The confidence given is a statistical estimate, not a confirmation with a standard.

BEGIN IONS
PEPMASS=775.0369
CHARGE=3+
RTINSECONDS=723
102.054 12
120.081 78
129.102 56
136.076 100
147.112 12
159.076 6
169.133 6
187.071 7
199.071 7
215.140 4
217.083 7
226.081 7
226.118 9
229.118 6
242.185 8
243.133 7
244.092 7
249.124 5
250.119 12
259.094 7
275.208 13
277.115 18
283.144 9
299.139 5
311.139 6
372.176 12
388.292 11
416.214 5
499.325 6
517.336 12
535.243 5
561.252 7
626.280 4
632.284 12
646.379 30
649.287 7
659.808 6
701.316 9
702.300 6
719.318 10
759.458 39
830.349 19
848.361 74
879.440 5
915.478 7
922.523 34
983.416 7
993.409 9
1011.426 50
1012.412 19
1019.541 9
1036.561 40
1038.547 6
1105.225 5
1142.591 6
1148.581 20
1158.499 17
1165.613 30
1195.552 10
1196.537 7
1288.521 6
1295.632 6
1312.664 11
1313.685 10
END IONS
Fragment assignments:
ion	m/z
imm. E	102.05
imm. F	120.08
y1-H2O	129.10
imm. Y	136.08
y1	147.11
internal-AS	159.08
internal-DA	187.07
internal-SE-H2O	199.07
internal-IE-CO	215.14
internal-SE	217.08
internal-EN-H2O	226.08
internal-LK	242.19
internal-IE	243.13
internal-EN	244.09
internal-EE	259.09
y2	275.21
internal-YF-CO	283.14
internal-YF	311.14
internal-IEE	372.18
y3	388.29
y4-H2O	499.33
y4	517.34
internal-YIEE	535.24
b5	561.25
b6	632.28
y5	646.38
b7-H2O	701.32
b7-NH3	702.30
b7	719.32
y6	759.46
b8-H2O	830.35
b8	848.36
y7	922.52
b9-H2O	993.41
b9	1011.43
y8-NH3	1019.54
y8	1036.56
y9-NH3	1148.58
b10	1158.50
y9	1165.61
y10-NH3	1295.63
y10	1312.66
Interpretation: KTSEDASEYFENYIEELKK (99%)
PTMs: none; Precursor error: -0.6 ppm; Cleavages seen: 14 of 18; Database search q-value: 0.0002; Observed mass: 2322.089 Da; Residues whose order the peaks leave open: K1-D5

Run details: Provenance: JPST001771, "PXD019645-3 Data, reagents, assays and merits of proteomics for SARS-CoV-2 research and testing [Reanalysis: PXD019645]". Recorded for this sample: material: cells. The proteins underwent trypsin digestion. Instrument: Orbitrap Fusion Lumos.